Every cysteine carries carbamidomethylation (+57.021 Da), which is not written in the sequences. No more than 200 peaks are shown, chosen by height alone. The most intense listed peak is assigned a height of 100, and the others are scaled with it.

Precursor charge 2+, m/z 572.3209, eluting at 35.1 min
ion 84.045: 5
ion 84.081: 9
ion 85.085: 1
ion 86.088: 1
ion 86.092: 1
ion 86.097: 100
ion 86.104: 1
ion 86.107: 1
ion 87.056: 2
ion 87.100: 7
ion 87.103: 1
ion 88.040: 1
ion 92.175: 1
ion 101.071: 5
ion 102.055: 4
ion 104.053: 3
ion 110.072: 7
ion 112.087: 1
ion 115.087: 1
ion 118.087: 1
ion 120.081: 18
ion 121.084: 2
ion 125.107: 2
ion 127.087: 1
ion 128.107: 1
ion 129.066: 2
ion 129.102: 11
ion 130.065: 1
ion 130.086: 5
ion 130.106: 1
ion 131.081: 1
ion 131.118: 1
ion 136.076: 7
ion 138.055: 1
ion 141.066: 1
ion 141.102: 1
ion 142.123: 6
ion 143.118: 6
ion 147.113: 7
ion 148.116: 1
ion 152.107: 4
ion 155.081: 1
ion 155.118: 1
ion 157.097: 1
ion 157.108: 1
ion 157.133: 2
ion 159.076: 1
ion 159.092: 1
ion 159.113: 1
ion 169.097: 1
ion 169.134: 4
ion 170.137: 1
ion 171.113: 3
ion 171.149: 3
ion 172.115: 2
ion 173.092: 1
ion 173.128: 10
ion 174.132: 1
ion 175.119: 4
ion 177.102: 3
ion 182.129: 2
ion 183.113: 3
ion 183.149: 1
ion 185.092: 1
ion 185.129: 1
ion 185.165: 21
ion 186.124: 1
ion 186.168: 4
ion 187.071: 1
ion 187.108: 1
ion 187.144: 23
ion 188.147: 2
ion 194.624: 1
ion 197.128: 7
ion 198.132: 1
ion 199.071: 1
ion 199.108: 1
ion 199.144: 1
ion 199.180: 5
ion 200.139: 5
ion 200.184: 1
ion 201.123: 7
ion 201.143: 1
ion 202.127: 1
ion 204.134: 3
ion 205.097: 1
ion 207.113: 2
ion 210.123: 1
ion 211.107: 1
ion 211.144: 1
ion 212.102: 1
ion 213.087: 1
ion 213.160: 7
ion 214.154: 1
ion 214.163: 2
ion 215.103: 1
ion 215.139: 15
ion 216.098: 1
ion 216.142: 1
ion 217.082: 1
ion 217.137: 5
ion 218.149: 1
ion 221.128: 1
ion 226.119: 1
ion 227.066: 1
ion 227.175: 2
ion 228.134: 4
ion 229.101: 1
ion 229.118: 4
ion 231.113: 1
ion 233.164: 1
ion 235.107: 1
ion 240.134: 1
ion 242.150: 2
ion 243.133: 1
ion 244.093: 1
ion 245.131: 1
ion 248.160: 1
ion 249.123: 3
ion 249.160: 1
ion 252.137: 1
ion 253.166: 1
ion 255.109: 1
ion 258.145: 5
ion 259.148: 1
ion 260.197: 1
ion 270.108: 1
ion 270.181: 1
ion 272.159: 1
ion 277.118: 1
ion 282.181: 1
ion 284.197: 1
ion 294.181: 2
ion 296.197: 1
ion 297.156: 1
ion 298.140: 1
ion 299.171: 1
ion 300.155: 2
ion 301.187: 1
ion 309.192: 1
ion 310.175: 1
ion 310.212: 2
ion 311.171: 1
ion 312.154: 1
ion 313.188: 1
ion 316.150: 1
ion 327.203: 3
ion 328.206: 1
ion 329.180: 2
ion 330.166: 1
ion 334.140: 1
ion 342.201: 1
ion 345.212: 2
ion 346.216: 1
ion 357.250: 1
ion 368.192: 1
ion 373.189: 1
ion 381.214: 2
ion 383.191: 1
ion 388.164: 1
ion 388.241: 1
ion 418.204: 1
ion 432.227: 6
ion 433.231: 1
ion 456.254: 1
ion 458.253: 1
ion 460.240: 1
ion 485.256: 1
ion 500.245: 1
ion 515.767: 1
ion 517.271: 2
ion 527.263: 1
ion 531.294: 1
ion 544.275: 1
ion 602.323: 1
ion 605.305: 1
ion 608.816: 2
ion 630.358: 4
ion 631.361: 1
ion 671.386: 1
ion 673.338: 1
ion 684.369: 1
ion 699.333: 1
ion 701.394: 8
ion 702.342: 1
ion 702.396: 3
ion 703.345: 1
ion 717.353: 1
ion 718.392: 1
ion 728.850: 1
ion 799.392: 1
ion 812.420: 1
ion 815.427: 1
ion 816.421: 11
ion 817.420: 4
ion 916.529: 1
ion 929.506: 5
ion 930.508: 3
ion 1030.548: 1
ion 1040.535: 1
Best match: LTIDALRDQV
ID confidence: 99%
PTMs: none; Chemical formula: C49H86N14O17; Calculated mass: 1142.6295 Da; Precursor error: -2.0 ppm; Bonds covered: 7 of 9; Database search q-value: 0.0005; Species: Aliivibrio salmonicida; Order not fixed by the main ion series: R7-Q9
Annotation: 118.087 is y1 +V; 517.271 is y4 +RDQ; 630.358 is y5 +L; 701.394 is y6 +A; 816.421 is y7 +D; 929.506 is y8 +I; 1030.548 is y9 +T; 215.139 is b2 +LT; 228.134 is y2-H2O; 229.118 is y2-NH3; 500.245 is y4-NH3; 684.369 is y6-NH3; 799.392 is y7-NH3; 456.254 is y8-H2O^2; 197.128 is b2-H2O; 310.212 is b3-H2O; 187.144 is a2; 157.133 is int AL-CO; 159.076 is int DA-CO; 185.129 is int AL; 187.071 is int DA; 216.098 is int DQ-CO; 244.093 is int DQ; 300.155 is int IDA; 312.154 is int TID-H2O; 330.166 is int TID; 84.045 is Q-NH3 immonium; 86.097 is L/I immonium; 88.040 is D immonium; 101.071 is Q immonium; 112.087 is R-NH3 immonium; 188.147 is a2+i; 198.132 is b2-H2O+i; 216.142 is b2+i; 631.361 is y5+i; 702.396 is y6+i; 817.420 is y7+i; 930.508 is y8+i

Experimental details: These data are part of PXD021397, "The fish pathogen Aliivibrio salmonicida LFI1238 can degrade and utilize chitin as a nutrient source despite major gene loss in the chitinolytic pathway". The specimen is from Aliivibrio salmonicida LFI1238. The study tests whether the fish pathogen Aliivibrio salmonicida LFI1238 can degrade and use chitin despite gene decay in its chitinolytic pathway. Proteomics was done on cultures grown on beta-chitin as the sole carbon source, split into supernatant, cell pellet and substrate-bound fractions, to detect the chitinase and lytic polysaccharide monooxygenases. Recorded for this sample: strain: LFI1238; medium: minimal medium with 1% beta-chitin as sole carbon source; time: mid-exponential phase. Protease for the digest: trypsin. Mass spectrometer: Q Exactive. Fragmentation method: HCD.